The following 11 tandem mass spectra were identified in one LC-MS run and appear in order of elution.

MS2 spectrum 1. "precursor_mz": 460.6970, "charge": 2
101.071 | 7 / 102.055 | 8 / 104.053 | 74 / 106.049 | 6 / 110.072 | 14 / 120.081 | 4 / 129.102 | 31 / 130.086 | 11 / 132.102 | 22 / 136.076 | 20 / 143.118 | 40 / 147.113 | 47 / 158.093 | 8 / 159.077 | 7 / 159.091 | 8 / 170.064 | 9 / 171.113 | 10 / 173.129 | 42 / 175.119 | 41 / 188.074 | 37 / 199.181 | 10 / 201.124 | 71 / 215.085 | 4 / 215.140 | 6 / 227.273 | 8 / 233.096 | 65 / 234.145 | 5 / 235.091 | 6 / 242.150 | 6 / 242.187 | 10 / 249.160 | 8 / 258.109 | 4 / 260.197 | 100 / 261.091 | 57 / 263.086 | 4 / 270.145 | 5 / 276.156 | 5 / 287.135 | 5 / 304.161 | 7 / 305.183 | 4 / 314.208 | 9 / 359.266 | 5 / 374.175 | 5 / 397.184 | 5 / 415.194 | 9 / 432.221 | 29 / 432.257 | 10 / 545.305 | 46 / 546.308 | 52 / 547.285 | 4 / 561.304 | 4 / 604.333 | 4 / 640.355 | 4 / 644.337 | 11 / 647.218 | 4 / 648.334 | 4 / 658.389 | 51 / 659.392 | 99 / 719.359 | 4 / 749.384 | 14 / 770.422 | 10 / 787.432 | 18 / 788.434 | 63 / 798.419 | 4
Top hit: TGEEDDAAI - 0.90
Marked peaks: 102.055 (immonium E); 132.102 (y1); 159.077 (b2); 647.218 (b6)

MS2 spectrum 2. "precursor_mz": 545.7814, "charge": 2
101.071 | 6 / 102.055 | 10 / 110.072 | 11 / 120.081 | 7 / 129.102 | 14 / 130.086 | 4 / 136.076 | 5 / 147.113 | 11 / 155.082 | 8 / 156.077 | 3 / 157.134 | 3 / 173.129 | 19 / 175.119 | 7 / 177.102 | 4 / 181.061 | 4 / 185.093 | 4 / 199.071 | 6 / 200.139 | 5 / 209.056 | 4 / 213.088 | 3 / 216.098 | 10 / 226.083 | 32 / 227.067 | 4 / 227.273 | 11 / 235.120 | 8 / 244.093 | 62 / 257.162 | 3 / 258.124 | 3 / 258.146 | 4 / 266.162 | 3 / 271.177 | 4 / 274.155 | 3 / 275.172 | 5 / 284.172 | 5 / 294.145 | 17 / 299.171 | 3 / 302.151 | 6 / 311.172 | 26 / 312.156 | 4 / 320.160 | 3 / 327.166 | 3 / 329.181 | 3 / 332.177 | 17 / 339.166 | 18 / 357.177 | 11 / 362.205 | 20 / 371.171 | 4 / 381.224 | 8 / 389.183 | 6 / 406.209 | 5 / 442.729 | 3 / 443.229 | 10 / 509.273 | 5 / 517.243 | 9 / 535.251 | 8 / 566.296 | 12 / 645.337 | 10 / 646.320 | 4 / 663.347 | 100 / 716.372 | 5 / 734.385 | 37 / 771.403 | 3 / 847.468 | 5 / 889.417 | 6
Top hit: ENIAPGFSQK - 0.99
Marked peaks: 101.071 (immonium Q); 102.055 (a1); 120.081 (immonium F); 129.102 (y1-H2O); 130.086 (y1-NH3); 147.113 (y1); 155.082 (internal PG); 216.098 (a2); 226.083 (b2-H2O); 227.067 (b2-NH3); 244.093 (b2); 257.162 (y2-H2O); 258.146 (y2-NH3); 275.172 (y2); 299.171 (internal NIA); 302.151 (internal PGF); 329.181 (a3); 332.177 (y6^2+); 339.166 (b3-H2O); 357.177 (b3); 362.205 (y3); 389.183 (internal PGFS); 509.273 (y4); 517.243 (internal PGFSQ); 566.296 (y5); 645.337 (y6-H2O); 646.320 (y6-NH3); 663.347 (y6); 716.372 (y7-H2O); 734.385 (y7); 847.468 (y8)

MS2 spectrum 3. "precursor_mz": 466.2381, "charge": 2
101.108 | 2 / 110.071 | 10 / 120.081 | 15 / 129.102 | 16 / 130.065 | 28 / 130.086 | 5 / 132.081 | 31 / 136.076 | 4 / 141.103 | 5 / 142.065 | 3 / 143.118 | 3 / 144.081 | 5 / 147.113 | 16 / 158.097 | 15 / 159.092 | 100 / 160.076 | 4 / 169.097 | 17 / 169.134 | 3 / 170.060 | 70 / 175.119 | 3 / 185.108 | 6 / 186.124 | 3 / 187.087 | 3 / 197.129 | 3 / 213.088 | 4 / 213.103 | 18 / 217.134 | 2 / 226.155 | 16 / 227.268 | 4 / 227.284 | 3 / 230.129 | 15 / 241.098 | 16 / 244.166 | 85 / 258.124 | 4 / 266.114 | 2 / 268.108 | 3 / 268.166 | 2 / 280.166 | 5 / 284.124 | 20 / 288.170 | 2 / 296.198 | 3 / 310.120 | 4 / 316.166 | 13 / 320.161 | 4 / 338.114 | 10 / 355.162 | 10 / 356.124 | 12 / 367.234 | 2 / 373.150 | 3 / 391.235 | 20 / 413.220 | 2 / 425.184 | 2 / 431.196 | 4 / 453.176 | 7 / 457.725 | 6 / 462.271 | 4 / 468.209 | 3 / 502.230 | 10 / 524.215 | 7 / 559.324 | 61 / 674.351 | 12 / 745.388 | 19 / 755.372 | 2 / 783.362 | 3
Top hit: WADPAFPK - 0.99
Marked peaks: 101.108 (immonium K); 120.081 (immonium F); 129.102 (y1-H2O); 130.086 (y1-NH3); 141.103 (internal PA-CO); 147.113 (y1); 159.092 (immonium W); 169.097 (internal PA); 213.088 (internal DP); 226.155 (y2-H2O); 230.129 (a2); 244.166 (y2); 258.124 (b2); 280.166 (y5^2+); 284.124 (internal ADP); 316.166 (internal PAF); 355.162 (internal ADPA); 373.150 (b3); 391.235 (y3); 413.220 (internal PAFP); 431.196 (internal DPAF); 457.725 (prec-NH3^2+); 462.271 (y4); 559.324 (y5); 674.351 (y6); 745.388 (y7)

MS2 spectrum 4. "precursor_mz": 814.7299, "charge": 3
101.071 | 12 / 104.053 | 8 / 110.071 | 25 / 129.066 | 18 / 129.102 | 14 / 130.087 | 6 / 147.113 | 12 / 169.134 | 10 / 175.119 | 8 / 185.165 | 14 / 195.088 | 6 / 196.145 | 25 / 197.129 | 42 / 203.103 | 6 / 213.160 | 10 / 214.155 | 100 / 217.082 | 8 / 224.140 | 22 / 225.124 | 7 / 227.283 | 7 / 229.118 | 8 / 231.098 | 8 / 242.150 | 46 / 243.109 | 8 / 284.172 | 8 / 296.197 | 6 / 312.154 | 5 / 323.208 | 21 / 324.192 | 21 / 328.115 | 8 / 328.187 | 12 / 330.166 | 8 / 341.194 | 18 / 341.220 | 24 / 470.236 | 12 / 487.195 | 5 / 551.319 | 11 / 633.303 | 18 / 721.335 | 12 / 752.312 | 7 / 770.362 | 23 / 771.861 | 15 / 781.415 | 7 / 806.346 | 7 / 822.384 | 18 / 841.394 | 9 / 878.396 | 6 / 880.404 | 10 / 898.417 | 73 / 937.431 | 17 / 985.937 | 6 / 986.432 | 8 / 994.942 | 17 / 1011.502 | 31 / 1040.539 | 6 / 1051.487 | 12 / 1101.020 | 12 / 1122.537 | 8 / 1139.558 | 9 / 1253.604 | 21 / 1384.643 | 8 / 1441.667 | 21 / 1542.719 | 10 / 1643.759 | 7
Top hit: QIVLDTETTGMNQIGAHYEGHK - 0.99
Marked peaks: 101.071 (a1); 104.053 (immonium M); 110.071 (immonium H); 129.066 (internal GA); 129.102 (y1-H2O); 130.087 (y1-NH3); 147.113 (y1); 185.165 (internal IV-CO); 195.088 (internal GH); 203.103 (internal TT); 213.160 (internal IV); 214.155 (a2); 217.082 (internal DT); 224.140 (b2-H2O); 225.124 (b2-NH3); 229.118 (internal LD); 231.098 (internal TE); 242.150 (b2); 243.109 (internal NQ); 284.172 (y2); 312.154 (internal LDT-H2O); 323.208 (b3-H2O); 324.192 (b3-NH3); 328.187 (internal VLD); 330.166 (internal LDT); 341.194 (y3); 341.220 (b3); 470.236 (y4); 487.195 (internal HYEG); 551.319 (b5-H2O); 633.303 (y5); 721.335 (y13^2+); 770.362 (y6); 771.861 (y14^2+); 781.415 (b7-H2O); 822.384 (y15^2+); 841.394 (y7); 878.396 (y16-NH3^2+); 880.404 (y8-H2O); 898.417 (y8); 937.431 (y17^2+); 985.937 (y18-H2O^2+); 986.432 (y18-NH3^2+); 994.942 (y18^2+); 1011.502 (y9); 1101.020 (y20^2+); 1122.537 (y10-NH3); 1139.558 (y10); 1253.604 (y11); 1384.643 (y12); 1441.667 (y13); 1542.719 (y14); 1643.759 (y15)

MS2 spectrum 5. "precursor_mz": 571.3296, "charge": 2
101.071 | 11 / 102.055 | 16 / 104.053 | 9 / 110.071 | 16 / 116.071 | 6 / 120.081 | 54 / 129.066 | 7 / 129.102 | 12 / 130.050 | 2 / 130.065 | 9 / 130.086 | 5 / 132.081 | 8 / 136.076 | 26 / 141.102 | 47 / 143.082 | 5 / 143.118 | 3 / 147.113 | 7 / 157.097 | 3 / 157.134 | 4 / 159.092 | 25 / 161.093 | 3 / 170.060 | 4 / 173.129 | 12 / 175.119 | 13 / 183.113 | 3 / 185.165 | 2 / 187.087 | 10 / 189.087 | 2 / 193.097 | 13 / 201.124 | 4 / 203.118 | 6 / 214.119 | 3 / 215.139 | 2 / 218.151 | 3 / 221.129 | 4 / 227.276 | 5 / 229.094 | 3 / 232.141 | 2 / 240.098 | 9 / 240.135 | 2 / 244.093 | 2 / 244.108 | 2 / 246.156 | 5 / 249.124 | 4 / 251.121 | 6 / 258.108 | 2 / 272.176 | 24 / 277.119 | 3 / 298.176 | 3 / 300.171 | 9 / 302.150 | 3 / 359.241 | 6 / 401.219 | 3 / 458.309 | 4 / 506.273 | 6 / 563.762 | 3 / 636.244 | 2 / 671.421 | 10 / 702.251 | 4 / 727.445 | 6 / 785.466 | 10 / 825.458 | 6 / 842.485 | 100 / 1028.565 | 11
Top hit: LWGNVNVLAR - 0.99
Marked peaks: 159.092 (immonium W); 175.119 (y1); 246.156 (y2); 272.176 (a2); 300.171 (b2); 359.241 (y3); 458.309 (y4); 506.273 (y9-NH3^2+); 671.421 (y6); 785.466 (y7); 825.458 (y8-NH3); 842.485 (y8); 1028.565 (y9)

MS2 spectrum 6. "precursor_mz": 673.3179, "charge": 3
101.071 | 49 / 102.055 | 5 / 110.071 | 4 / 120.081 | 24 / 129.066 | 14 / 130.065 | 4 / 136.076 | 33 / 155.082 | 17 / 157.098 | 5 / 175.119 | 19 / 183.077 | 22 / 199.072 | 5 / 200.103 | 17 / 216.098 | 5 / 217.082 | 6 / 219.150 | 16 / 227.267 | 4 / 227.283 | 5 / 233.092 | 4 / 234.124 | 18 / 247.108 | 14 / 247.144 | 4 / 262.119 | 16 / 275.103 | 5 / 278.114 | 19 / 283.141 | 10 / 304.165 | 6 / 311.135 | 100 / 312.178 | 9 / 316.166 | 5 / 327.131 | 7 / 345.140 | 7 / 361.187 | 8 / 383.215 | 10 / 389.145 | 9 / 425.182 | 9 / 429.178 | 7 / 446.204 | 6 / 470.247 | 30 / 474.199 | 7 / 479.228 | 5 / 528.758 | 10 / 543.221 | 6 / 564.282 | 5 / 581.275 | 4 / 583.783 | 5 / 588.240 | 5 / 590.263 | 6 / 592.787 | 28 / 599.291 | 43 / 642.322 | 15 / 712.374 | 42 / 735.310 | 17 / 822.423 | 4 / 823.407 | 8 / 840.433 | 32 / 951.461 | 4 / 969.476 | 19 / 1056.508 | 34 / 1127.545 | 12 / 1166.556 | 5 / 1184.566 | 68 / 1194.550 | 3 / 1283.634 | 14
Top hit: (-17.03)-QAQYNFVGASEQLESAHR - 0.99
Marked peaks: 101.071 (immonium Q); 102.055 (immonium E); 110.071 (immonium H); 120.081 (immonium F); 129.066 (internal GA); 136.076 (immonium Y); 155.082 (a2); 157.098 (internal VG); 175.119 (y1); 183.077 (b2); 199.072 (internal SE-H2O); 200.103 (internal AQ); 216.098 (internal GAS); 217.082 (internal SE); 219.150 (internal FV-CO); 234.124 (internal NF-CO); 247.144 (internal FV); 262.119 (internal NF); 278.114 (internal YN); 283.141 (a3); 304.165 (internal FVG); 311.135 (b3); 312.178 (y2); 327.131 (internal SEQ-H2O); 345.140 (internal SEQ); 361.187 (internal NFV); 383.215 (y3); 425.182 (internal YNF); 446.204 (a4); 470.247 (y4); 474.199 (b4); 528.758 (y9^2+); 564.282 (y10^2+); 581.275 (y5-H2O); 583.783 (y11-H2O^2+); 588.240 (b5); 592.787 (y11^2+); 599.291 (y5); 642.322 (y12^2+); 712.374 (y6); 735.310 (b6); 822.423 (y7-H2O); 823.407 (y7-NH3); 840.433 (y7); 951.461 (y8-H2O); 969.476 (y8); 1056.508 (y9); 1127.545 (y10); 1166.556 (y11-H2O); 1184.566 (y11); 1283.634 (y12)

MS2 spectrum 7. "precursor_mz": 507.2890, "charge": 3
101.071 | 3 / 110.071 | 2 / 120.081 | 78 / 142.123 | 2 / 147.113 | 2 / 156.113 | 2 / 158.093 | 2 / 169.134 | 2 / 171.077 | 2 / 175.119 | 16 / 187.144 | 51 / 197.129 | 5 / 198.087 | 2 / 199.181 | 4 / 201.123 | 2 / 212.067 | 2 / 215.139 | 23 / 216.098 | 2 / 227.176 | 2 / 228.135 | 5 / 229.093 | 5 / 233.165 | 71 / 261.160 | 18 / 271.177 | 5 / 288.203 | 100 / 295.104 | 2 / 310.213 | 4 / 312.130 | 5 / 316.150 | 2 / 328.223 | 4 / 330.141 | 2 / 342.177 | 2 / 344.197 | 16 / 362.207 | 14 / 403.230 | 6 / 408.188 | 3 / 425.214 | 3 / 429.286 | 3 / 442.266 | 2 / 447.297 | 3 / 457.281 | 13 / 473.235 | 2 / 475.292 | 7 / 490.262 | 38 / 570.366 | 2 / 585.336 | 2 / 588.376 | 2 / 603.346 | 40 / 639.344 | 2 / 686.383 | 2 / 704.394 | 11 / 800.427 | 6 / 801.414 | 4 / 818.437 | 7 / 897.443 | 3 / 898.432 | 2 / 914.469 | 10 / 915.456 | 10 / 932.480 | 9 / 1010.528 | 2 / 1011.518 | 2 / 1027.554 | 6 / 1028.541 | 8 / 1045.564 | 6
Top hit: FITIINNTLSDIR - 0.99
Marked peaks: 120.081 (immonium F); 158.093 (y1-NH3); 175.119 (y1); 187.144 (internal IT-CO); 197.129 (internal IT-H2O); 198.087 (internal NT-H2O); 199.181 (internal II-CO); 201.123 (internal LS); 215.139 (internal IT); 216.098 (internal NT); 227.176 (internal II); 228.135 (internal IN); 229.093 (internal NN); 233.165 (a2); 261.160 (b2); 271.177 (y2-NH3); 288.203 (y2); 310.213 (internal ITI-H2O); 312.130 (internal NNT-H2O); 316.150 (internal LSD); 328.223 (internal ITI); 330.141 (internal NNT); 342.177 (internal INN); 344.197 (b3-H2O); 362.207 (b3); 403.230 (y3); 442.266 (internal TIIN); 447.297 (a4); 457.281 (b4-H2O); 473.235 (y4-NH3); 475.292 (b4); 490.262 (y4); 570.366 (b5-H2O); 585.336 (y5-H2O); 588.376 (b5); 603.346 (y5); 686.383 (y6-H2O); 704.394 (y6); 800.427 (y7-H2O); 801.414 (y7-NH3); 818.437 (y7); 914.469 (y8-H2O); 915.456 (y8-NH3); 932.480 (y8); 1027.554 (y9-H2O); 1028.541 (y9-NH3); 1045.564 (y9)

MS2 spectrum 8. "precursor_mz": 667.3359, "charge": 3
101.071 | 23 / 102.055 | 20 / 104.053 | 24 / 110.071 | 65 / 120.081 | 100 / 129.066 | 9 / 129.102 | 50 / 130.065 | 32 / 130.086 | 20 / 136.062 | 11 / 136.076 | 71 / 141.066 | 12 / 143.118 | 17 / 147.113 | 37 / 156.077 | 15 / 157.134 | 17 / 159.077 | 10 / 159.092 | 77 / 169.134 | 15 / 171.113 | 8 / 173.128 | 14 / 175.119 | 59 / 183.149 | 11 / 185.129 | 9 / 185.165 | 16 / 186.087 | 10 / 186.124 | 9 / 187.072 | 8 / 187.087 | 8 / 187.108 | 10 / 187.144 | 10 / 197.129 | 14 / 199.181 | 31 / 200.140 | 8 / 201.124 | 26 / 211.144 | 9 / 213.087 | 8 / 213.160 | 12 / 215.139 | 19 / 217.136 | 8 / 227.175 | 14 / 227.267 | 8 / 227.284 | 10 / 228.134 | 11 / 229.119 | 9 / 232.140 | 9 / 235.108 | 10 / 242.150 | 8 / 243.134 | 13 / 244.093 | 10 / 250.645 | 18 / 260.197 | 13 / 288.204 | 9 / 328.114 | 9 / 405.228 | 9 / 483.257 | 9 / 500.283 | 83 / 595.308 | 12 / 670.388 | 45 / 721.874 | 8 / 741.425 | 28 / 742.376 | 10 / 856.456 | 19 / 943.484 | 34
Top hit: LLDGGWQTWSDAGLPVER - 0.90
Marked peaks: 101.071 (immonium Q); 102.055 (immonium E); 159.092 (immonium W); 175.119 (y1); 199.181 (a2); 227.175 (b2); 242.150 (internal AGL); 244.093 (internal DAG); 250.645 (y4^2+); 483.257 (y4-NH3); 500.283 (y4); 670.388 (y6); 741.425 (y7); 856.456 (y8); 943.484 (y9)

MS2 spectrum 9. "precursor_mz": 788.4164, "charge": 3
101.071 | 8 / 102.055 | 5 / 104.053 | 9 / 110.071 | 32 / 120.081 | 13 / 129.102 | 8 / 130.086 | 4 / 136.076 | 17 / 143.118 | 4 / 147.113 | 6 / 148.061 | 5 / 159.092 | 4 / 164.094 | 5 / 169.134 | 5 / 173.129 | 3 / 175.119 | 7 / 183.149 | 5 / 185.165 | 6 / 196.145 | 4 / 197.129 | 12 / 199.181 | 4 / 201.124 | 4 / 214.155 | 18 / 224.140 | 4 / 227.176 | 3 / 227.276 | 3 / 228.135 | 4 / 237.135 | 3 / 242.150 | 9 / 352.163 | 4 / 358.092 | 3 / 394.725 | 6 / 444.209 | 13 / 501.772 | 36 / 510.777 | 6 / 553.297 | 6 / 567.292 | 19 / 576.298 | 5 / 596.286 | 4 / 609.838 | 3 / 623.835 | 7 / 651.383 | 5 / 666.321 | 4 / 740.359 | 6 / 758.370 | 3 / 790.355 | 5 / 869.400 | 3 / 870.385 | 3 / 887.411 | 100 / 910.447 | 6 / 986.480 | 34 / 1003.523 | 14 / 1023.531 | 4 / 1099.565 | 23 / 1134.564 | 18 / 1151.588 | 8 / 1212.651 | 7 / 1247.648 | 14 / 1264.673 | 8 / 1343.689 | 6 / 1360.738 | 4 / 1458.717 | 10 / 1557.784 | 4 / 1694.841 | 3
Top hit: QLINTVHVDMLIVPLRDEEE - 0.99
Marked peaks: 101.071 (a1); 102.055 (immonium E); 104.053 (immonium M); 110.071 (immonium H); 148.061 (y1); 169.134 (internal VP-CO); 173.129 (internal TV-CO); 197.129 (internal VP); 199.181 (internal LI-CO); 201.124 (internal TV); 214.155 (a2); 224.140 (b2-H2O); 227.176 (internal LI); 228.135 (internal IN); 237.135 (internal VH); 242.150 (b2); 352.163 (internal HVD); 394.725 (b7-H2O^2+); 444.209 (y7^2+); 501.772 (b9-H2O^2+); 510.777 (b9^2+); 553.297 (b5-NH3); 567.292 (b10-H2O^2+); 576.298 (b10^2+); 623.835 (b11-H2O^2+); 651.383 (b6-H2O); 740.359 (internal PLRDEE); 790.355 (y6); 869.400 (y7-H2O); 870.385 (y7-NH3); 887.411 (y7); 986.480 (y8); 1003.523 (b9-NH3); 1099.565 (y9); 1134.564 (b10-NH3); 1151.588 (b10); 1212.651 (y10); 1247.648 (b11-NH3); 1264.673 (b11); 1343.689 (y11); 1360.738 (b12-NH3); 1458.717 (y12); 1557.784 (y13); 1694.841 (y14)

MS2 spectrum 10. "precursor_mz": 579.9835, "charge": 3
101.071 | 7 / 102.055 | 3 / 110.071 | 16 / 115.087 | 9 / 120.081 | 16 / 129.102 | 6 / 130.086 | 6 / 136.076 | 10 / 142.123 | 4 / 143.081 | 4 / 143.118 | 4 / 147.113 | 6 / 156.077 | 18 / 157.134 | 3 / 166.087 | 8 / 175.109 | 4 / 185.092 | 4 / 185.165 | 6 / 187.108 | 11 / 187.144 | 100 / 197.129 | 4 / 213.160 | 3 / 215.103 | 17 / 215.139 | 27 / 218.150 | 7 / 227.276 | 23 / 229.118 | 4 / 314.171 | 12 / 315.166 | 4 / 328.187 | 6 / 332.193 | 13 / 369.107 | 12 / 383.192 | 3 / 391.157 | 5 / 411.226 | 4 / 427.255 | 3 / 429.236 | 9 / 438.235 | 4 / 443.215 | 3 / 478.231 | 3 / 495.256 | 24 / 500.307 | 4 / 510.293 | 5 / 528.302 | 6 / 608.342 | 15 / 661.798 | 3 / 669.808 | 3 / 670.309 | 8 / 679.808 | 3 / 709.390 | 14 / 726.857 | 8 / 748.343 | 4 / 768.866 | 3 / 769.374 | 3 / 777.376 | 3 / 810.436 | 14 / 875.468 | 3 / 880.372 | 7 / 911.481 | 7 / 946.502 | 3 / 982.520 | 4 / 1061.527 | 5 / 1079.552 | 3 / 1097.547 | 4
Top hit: TIVDVLDATTTLYNAK - 0.99
Marked peaks: 129.102 (y1-H2O); 130.086 (y1-NH3); 136.076 (immonium Y); 147.113 (y1); 185.165 (internal IV-CO); 187.108 (internal VD-CO); 187.144 (a2); 197.129 (b2-H2O); 213.160 (internal IV); 215.103 (internal VD); 215.139 (b2); 218.150 (y2); 229.118 (internal LD); 314.171 (internal VDV); 315.166 (y3-NH3); 328.187 (internal IVD); 332.193 (y3); 411.226 (b4-H2O); 427.255 (internal IVDV); 429.236 (b4); 443.215 (internal DVLD); 478.231 (y4-NH3); 495.256 (y4); 500.307 (a5); 510.293 (b5-H2O); 528.302 (b5); 608.342 (y5); 709.390 (y6); 810.436 (y7); 911.481 (y8); 982.520 (y9); 1097.547 (y10)

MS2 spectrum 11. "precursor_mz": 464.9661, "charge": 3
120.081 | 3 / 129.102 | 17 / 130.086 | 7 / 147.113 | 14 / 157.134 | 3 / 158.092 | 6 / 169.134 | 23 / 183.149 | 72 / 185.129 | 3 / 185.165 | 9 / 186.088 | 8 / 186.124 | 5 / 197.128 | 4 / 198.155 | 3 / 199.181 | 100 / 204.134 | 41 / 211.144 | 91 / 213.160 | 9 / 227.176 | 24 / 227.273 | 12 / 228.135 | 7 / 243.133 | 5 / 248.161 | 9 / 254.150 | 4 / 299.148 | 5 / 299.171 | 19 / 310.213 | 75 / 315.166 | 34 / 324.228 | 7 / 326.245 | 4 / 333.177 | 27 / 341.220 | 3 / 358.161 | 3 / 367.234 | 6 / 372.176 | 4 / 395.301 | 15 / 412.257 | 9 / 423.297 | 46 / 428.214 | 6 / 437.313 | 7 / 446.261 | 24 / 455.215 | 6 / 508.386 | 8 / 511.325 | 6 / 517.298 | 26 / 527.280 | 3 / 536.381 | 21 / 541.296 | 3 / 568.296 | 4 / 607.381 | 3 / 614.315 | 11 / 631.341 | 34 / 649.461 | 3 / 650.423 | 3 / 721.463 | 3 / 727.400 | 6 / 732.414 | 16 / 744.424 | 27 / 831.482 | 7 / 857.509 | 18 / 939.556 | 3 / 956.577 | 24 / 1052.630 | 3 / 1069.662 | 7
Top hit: LIPLVILNALEGK - 0.99
Marked peaks: 129.102 (y1-H2O); 130.086 (y1-NH3); 147.113 (y1); 157.134 (internal AL-CO); 158.092 (internal NA-CO); 183.149 (internal IP-CO); 185.129 (internal AL); 185.165 (internal LV-CO); 186.088 (internal NA); 186.124 (y2-H2O); 199.181 (a2); 204.134 (y2); 211.144 (internal IP); 213.160 (internal LV); 227.176 (b2); 228.135 (internal LN); 243.133 (internal LE); 299.171 (internal LNA); 310.213 (internal PLV); 315.166 (y3-H2O); 324.228 (b3); 326.245 (internal LVI); 333.177 (y3); 341.220 (internal ILN); 412.257 (internal ILNA); 423.297 (internal IPLV); 428.214 (internal NALE); 437.313 (b4); 446.261 (y4); 508.386 (a5); 517.298 (y5); 536.381 (b5); 614.315 (y6-NH3); 631.341 (y6); 649.461 (b6); 650.423 (internal PLVILN); 727.400 (y7-NH3); 744.424 (y7); 857.509 (y8); 939.556 (y9-NH3); 956.577 (y9); 1052.630 (y10-NH3); 1069.662 (y10)

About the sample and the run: Enzymatic digestion was performed using trypsin. Acquired with HCD fragmentation.